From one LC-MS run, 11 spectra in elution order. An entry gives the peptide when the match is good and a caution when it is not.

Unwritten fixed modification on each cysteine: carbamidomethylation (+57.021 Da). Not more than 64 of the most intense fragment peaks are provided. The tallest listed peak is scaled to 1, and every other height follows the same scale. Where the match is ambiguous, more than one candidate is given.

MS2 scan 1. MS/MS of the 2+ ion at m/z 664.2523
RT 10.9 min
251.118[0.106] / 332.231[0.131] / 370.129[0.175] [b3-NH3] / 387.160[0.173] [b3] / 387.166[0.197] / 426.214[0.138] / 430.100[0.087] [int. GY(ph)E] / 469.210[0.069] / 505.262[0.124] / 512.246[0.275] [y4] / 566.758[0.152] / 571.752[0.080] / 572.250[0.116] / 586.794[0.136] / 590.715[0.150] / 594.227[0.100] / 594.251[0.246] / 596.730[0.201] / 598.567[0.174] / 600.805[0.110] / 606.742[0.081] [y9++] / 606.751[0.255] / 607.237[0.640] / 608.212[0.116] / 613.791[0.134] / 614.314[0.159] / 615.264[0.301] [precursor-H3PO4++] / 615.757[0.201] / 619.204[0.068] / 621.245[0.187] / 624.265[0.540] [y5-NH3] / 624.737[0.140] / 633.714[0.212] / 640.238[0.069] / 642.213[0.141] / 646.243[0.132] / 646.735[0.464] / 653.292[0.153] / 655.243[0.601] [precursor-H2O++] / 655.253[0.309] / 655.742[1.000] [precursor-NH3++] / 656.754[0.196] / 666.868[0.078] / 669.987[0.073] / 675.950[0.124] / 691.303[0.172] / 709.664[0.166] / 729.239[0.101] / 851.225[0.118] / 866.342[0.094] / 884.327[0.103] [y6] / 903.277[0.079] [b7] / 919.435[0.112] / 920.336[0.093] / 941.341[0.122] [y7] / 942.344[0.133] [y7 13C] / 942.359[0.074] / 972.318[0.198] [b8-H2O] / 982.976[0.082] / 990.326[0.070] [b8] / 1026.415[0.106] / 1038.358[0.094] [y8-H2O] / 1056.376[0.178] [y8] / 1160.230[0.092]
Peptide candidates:
1) DRDGY(ph)ESSYR - very strong, 99%
Mods: phosphorylation on Y5; Chemical formula: C51H75N16O24P; Error: +1.7 ppm; Residues whose order the peaks leave open: Y5-E6, Y9-R10

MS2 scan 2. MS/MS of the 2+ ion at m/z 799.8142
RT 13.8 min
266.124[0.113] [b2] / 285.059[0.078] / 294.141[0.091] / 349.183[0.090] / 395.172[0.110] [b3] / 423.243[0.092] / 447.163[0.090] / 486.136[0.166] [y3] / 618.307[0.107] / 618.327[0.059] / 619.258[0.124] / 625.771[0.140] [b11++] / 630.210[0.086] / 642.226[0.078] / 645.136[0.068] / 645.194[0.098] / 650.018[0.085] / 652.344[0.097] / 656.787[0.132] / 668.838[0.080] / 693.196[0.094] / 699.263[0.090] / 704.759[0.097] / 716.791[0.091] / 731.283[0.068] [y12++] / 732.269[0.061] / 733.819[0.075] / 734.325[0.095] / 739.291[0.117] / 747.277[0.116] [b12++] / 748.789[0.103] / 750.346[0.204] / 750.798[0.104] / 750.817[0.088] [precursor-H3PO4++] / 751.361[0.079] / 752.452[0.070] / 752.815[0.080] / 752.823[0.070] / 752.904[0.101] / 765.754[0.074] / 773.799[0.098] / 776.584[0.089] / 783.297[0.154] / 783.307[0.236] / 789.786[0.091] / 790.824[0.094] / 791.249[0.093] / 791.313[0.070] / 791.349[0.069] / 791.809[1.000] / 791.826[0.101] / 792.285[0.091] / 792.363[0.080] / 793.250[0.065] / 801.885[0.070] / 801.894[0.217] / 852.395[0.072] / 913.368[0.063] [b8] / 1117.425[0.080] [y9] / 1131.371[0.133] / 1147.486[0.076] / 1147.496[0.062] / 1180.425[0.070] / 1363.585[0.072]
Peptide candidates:
1) HQESTTDNSLHY(ph)S - strong, 90%
Mods: phosphorylation on Y12; Chemical formula: C62H92N19O29P; Error: +5.8 ppm; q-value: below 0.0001; Residues whose order the peaks leave open: T5-N8, S9-L10

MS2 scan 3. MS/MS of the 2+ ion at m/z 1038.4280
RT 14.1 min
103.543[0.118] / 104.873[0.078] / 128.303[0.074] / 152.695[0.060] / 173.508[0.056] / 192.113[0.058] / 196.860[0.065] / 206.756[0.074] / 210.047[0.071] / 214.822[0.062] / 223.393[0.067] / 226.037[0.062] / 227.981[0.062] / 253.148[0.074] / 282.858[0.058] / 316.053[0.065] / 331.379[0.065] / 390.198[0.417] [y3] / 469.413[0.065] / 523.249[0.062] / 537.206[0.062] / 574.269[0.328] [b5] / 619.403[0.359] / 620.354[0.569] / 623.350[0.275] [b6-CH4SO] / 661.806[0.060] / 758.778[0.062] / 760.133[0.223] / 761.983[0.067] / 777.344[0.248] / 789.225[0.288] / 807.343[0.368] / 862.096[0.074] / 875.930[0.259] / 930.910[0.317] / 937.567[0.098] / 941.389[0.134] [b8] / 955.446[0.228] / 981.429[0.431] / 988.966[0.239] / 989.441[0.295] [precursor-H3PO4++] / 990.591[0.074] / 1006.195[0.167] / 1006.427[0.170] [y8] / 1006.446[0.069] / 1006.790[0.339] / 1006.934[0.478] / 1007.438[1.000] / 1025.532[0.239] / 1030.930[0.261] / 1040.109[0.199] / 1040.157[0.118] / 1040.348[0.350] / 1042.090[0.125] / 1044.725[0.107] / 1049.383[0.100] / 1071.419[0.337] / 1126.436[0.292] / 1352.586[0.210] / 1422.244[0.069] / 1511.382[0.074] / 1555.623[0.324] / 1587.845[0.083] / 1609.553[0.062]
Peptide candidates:
1) VQAM(ox)QIS(ph)SEKEEDDNEK - weak, 55%
2) VQAM(ox)QISS(ph)EKEEDDNEK - very weak, 30%
Too few site-determining ions to place the modification firmly.

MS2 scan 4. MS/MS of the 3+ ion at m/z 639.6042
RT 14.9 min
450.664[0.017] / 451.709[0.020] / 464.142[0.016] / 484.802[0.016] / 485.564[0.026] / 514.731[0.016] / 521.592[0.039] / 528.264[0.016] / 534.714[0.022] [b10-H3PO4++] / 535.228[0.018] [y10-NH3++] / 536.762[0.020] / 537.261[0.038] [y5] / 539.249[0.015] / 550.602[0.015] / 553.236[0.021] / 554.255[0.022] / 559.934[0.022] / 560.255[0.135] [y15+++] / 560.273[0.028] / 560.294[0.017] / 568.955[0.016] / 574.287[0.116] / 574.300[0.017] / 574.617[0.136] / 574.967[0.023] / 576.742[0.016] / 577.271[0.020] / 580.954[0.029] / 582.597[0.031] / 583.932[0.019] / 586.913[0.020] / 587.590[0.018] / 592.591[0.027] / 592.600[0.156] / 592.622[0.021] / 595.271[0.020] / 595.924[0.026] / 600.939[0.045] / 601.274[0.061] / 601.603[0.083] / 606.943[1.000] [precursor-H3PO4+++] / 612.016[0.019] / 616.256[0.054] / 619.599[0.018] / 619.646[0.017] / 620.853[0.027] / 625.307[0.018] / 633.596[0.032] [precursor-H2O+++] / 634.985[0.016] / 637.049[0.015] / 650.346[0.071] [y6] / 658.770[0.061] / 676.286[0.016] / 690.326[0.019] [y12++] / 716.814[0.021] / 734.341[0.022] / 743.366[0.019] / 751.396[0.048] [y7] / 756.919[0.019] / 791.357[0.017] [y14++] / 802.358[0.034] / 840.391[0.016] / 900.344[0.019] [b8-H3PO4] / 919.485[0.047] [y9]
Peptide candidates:
1) AS(ph)PDSRHS(ph)PATISSSTR - strong, 85%
Mods: phosphorylation on S2 and phosphorylation on S8; Chemical formula: C70H119N25O34P2; Error: +4.2 ppm; Residues whose order the peaks leave open: A1-S2, D4-S5, R6-S8, P9-A10, S13-R17

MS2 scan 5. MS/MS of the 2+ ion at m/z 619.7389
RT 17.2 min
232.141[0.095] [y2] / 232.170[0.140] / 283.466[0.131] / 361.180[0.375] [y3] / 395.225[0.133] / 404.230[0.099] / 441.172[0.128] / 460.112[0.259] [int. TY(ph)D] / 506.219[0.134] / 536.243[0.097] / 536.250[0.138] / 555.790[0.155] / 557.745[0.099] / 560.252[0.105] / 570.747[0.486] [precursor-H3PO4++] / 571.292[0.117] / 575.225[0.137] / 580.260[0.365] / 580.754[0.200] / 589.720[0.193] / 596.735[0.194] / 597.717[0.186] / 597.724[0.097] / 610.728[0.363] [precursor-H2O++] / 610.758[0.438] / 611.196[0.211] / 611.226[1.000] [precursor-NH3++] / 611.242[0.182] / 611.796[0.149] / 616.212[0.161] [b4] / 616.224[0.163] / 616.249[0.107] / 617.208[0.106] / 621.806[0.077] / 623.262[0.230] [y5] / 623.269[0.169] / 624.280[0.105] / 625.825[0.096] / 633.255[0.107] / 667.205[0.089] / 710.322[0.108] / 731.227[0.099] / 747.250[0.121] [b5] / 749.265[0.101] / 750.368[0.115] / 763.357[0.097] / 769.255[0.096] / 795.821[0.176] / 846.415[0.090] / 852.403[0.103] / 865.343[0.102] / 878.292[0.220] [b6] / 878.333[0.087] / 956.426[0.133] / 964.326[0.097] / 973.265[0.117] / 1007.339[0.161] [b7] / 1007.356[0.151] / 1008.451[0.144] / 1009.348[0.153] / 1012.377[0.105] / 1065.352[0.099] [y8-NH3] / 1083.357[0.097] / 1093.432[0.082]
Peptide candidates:
1) RTY(ph)DMMEGR - very strong, 98%
Mods: phosphorylation on Y3; Chemical formula: C46H76N15O19PS2; Error: +0.9 ppm; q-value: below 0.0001; Residues whose order the peaks leave open: R1-D4, G8-R9

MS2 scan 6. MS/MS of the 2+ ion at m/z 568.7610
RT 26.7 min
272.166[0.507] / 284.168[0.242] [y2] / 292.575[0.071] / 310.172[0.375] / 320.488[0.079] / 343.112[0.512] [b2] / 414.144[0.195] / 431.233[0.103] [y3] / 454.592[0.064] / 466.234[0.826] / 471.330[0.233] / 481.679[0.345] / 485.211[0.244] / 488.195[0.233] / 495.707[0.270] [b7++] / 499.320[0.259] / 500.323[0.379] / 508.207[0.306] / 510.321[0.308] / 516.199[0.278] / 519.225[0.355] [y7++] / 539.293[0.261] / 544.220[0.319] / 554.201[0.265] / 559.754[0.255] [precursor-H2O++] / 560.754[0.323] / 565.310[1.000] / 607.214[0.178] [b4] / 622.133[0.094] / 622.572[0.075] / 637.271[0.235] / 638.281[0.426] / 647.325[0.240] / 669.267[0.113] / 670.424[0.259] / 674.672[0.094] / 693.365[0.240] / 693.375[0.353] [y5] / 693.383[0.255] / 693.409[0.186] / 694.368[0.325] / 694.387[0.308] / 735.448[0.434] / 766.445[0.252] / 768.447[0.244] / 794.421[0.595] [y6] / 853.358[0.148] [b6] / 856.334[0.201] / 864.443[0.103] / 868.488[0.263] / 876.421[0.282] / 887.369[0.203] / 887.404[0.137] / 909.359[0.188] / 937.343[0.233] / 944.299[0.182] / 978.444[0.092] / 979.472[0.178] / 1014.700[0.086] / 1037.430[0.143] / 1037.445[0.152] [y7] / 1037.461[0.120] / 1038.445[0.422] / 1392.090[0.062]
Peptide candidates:
1) VY(ph)TYVFHK - very strong, 99%
Mods: phosphorylation on Y2; Chemical formula: C53H74N11O15P; Error: -2.6 ppm; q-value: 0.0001; Residues whose order the peaks leave open: none

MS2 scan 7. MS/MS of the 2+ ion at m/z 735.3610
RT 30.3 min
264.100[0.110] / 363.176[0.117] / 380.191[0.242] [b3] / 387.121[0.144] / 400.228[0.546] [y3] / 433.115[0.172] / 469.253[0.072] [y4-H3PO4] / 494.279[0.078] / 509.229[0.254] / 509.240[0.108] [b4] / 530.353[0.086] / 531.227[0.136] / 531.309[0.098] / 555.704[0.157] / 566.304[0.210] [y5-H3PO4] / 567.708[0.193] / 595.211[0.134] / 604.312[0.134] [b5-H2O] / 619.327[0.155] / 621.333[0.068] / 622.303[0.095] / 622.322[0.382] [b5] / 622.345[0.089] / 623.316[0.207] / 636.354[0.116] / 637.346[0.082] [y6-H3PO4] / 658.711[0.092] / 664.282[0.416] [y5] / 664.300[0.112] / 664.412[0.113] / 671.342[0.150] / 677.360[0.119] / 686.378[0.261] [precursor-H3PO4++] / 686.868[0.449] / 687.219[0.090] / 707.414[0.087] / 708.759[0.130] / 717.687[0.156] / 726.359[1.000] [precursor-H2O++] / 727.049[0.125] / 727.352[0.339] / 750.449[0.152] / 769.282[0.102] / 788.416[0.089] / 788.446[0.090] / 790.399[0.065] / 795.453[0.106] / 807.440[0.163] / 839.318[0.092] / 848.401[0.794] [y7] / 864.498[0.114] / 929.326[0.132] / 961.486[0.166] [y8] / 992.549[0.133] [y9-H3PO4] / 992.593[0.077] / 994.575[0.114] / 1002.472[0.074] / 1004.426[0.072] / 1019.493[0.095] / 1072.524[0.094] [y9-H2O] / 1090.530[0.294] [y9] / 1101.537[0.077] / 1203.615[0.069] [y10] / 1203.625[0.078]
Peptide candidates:
1) EHIEIIAPS(ph)PQR - very strong, 99%
Mods: phosphorylation on S9; Chemical formula: C61H101N18O22P; Error: -0.1 ppm; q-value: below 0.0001; Residues whose order the peaks leave open: E1-H2, I6-A7, P8-S9, P10-R12

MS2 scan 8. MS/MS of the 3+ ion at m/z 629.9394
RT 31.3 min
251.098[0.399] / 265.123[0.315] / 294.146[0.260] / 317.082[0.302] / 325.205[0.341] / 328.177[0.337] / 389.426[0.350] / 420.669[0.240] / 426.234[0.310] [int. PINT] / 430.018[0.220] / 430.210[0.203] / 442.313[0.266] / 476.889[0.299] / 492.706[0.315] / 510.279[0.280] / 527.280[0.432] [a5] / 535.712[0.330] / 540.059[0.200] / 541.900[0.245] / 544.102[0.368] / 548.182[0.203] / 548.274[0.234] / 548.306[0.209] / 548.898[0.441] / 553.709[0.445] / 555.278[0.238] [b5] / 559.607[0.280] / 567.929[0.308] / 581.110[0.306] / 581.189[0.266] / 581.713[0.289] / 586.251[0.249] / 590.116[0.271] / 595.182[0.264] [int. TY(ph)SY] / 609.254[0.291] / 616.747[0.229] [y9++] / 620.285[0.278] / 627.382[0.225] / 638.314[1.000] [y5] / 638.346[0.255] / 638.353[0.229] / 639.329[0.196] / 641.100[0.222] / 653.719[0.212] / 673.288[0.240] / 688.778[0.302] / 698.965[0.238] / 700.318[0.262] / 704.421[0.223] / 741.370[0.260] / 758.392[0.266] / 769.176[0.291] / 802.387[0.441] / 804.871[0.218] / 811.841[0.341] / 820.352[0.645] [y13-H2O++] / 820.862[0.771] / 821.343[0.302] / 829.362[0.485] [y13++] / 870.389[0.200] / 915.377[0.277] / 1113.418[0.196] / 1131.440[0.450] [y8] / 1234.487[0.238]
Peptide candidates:
1) TEPINTTY(ph)SYTDFQK - moderate, 80%
2) TEPINTTYSY(ph)TDFQK - very weak, 10%
Too few site-determining ions to place the modification firmly.

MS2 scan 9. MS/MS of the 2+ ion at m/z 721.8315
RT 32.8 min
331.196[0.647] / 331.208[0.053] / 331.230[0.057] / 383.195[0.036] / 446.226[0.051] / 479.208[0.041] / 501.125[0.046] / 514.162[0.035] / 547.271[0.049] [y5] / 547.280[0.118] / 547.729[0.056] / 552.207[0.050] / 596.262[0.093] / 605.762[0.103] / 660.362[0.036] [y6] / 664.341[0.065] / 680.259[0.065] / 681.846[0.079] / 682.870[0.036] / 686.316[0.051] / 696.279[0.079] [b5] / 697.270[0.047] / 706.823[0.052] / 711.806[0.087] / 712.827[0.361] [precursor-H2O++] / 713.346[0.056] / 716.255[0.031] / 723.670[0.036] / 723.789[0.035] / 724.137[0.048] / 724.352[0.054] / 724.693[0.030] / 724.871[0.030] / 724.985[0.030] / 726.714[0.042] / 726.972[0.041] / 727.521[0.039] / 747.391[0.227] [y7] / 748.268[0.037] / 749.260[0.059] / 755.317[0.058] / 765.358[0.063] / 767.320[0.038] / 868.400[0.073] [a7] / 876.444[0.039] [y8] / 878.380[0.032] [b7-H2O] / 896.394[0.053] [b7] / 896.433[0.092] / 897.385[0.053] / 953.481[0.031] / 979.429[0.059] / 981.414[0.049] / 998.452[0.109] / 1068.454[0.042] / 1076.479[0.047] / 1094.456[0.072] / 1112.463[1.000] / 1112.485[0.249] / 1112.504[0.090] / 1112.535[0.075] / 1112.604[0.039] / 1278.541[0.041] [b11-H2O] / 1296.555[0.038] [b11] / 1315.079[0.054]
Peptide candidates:
1) DKS(ph)RESLEEAAK - strong, 90%
Mods: phosphorylation on S3; Chemical formula: C55H96N17O26P; Error: +2.4 ppm; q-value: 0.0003; Residues whose order the peaks leave open: D1-R4, E8-A11

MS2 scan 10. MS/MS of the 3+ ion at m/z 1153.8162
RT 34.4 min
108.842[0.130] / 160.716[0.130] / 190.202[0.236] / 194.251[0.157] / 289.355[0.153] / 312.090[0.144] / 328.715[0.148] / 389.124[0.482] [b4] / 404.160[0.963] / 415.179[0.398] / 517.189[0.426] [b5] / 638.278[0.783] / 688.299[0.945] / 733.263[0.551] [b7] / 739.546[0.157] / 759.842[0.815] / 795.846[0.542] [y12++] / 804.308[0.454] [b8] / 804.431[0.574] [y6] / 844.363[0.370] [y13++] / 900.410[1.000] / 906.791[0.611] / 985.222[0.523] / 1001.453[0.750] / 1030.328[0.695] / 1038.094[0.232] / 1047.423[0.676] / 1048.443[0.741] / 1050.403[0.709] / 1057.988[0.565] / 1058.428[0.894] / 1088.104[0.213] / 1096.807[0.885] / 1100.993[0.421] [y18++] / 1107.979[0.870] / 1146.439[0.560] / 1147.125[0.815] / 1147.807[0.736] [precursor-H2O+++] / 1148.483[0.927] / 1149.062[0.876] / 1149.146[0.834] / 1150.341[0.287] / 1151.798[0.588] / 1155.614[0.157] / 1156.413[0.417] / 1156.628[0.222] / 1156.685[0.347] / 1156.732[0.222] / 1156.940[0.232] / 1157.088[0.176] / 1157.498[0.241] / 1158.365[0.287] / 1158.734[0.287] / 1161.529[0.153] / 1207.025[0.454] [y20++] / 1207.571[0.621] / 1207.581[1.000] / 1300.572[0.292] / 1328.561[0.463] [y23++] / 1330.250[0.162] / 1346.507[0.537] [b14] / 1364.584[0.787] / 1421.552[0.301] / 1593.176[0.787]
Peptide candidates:
1) DGDTQTDAGGEPDSLGQQPTDTPY(ph)EWDLDKK - strong, 85%
2) DGDTQTDAGGEPDSLGQQPTDT(ph)PYEWDLDKK - very weak, 5%
Too few site-determining ions to place the modification firmly.
Mods: phosphorylation on Y24; Chemical formula: C142H212N37O62P; Error: -1.3 ppm; Residues whose order the peaks leave open: D1-T4, T6-D7, G9-E11, P12-D13, L15-Q18, T20-E25, W26-K31

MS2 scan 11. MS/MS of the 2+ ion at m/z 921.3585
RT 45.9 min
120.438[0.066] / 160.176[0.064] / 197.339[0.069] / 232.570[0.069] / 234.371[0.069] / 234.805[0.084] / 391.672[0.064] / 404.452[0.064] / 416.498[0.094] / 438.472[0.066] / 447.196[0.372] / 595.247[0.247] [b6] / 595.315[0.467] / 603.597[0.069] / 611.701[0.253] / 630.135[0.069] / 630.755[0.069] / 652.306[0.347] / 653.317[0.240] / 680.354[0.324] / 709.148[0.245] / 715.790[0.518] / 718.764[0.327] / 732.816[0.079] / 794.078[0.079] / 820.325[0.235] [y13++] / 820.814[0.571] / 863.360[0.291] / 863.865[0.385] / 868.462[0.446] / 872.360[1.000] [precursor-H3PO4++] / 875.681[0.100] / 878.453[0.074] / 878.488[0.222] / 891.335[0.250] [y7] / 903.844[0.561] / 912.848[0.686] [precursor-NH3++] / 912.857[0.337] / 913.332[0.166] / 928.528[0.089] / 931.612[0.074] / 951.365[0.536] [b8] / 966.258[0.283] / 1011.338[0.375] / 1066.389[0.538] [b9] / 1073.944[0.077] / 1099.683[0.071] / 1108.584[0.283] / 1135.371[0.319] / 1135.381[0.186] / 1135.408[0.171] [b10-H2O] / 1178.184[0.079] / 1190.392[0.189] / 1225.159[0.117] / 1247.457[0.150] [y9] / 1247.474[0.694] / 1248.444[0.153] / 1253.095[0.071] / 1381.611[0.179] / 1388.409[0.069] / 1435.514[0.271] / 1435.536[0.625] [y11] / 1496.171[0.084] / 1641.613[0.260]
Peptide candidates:
1) TTGFGMIY(ph)DSLDY(ph)AK - strong, 90%
Mods: phosphorylation on Y8 and phosphorylation on Y13; Chemical formula: C76H114N16O31P2S; Error: -0.4 ppm; Residues whose order the peaks leave open: G3-F4, G5-M6, I7-Y8, S10-K15

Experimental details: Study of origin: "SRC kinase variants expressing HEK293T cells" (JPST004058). The sample was taken from Homo sapiens. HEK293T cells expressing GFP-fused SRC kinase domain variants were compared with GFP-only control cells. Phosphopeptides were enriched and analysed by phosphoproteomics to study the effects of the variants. Conditions of this sample: strain: HEK293T; material: cell lysate; extract: TiO2 phosphopeptide enrichment. Digestion was done with trypsin.